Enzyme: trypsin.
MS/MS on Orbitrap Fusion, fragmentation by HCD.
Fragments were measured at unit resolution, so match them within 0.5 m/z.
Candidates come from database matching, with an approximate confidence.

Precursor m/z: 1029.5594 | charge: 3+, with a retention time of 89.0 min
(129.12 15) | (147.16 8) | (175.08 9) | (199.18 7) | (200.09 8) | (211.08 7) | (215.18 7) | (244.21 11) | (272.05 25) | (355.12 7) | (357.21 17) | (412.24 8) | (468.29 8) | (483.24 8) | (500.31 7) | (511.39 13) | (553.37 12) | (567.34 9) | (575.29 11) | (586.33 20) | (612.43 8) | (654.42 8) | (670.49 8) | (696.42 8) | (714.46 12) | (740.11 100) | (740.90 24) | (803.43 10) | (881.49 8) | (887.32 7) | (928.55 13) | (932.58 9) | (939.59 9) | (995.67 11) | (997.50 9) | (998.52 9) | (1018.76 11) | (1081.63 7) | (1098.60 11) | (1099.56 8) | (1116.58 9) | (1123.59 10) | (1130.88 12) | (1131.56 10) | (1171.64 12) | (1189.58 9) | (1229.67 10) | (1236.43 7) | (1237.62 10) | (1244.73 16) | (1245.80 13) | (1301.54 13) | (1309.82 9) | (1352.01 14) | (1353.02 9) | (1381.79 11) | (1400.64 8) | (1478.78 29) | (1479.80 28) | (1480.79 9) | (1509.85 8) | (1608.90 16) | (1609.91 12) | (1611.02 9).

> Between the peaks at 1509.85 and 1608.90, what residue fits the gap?
The match is valine (V): gap 99.05, residue mass 99.07.

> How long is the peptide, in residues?
A total of 30 residues.

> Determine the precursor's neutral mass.
Mass (neutral) 3085.656 Da, computed as (m/z − 1.00728) × 3.

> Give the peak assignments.
y14 2+ at 740.11, y14 at 1478.78, y14 isotope at 1479.80, b3 at 272.05, y11 2+ at 586.33, y3 at 357.21, b16 at 1608.90, y24 2+ at 1244.73, y1-H2O at 129.12, y26 2+ at 1352.01, y25 2+ at 1301.54, y5 at 553.37, b16 isotope at 1609.91, y11 at 1171.64, b11 at 1098.60, a3 at 244.21, y13 at 1381.79, b10 at 997.50, b5-H2O at 468.29, y6 at 654.42, b9-NH3 at 881.49, b15 at 1509.85, y1 at 147.16, b11 isotope at 1099.56, b7 at 670.49, b11-NH3 at 1081.63

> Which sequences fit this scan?
- DGVLTLANNVTPAKDVPPLSETEATPVPIK (prob. 0.99)